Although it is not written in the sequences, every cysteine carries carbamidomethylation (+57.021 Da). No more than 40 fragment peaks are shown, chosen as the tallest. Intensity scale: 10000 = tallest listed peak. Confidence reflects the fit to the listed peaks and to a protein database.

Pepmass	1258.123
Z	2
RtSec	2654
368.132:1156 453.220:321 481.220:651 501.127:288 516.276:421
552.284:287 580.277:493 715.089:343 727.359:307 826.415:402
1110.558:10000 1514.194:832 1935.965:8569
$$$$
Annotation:
y14	1110.56
y21	1935.97
b3	368.13
b4	481.22
b5	580.28
a4	453.22
a5	552.28
Proposed peptides:
#1 GYM(+15.99)LVPYATFFVPPGTGGGGGGTPAK: 0.60
#2 none of these: 0.40
Neutral mass: 2514.231 Da

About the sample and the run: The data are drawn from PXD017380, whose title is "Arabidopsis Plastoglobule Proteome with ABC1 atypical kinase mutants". Organism of origin: Arabidopsis thaliana. Recorded for this sample: strain: Col-0; time: 2.5 weeks growth; medium: soil, 16 hour photoperiod. For digestion, trypsin was used. Acquisition instrument: Q Exactive.